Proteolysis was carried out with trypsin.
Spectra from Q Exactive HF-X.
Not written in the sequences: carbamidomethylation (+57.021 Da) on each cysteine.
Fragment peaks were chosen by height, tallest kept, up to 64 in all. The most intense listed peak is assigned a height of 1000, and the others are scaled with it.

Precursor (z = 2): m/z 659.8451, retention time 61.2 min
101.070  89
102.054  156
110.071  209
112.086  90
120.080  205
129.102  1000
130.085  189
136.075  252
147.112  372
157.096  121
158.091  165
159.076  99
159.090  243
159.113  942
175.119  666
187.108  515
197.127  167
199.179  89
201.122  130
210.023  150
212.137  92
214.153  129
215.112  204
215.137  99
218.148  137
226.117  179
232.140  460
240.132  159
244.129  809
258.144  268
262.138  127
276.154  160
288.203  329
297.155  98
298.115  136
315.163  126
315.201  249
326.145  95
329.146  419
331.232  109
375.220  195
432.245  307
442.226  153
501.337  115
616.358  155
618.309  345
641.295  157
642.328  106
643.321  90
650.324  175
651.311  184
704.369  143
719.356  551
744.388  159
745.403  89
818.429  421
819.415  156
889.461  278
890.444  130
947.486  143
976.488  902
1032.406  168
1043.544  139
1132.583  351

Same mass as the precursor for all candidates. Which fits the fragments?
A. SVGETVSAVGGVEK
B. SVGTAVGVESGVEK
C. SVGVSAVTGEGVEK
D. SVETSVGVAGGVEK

Best fit: C
The matched b and y ions number 8 for A, 8 for B, 13 for C and 7 for D.

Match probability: 0.99
Ion assignments:
y1-H2O	129.10
a2	159.11
y10	976.49
b3	244.13
y7	719.36
b2	187.11
y8	818.43
y1	147.11
y12	1132.58
y6	618.31
y4	432.25
y9	889.46
y2-H2O	258.14
y3	375.22
y1-NH3	130.09
b3-H2O	226.12
y2	276.15
imm(E)	102.05
b12	1043.54
int VT	201.12
int GVSA	315.16
int VG	157.10
int SA	159.08